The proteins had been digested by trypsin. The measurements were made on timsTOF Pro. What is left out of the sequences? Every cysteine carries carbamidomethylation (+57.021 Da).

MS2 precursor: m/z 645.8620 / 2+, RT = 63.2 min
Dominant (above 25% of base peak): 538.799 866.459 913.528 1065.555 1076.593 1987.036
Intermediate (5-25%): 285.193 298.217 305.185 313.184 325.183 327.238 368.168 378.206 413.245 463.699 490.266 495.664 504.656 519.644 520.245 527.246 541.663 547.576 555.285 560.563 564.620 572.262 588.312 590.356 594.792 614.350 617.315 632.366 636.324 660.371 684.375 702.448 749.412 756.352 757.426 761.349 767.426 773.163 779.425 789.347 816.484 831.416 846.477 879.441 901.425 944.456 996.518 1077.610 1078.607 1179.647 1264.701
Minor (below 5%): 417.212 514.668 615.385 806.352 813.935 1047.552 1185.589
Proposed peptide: TLYPNIVETIK (prob. 90%)
Modified residues: none | Chemical formula: C60H99N13O18 | Calculated mass: 1289.7231 Da | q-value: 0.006 | Neutral mass: 1289.709 Da | Residues whose order the peaks leave open: T1-L2, I6-K11
Fragment annotation: b(3) at 378.206, y(9)++ at 538.799, b(5)-NH3 at 572.262, b(6)-H2O at 684.375, y(6) at 702.448, y(7) at 816.484, y(8) at 913.528, y(9) at 1076.593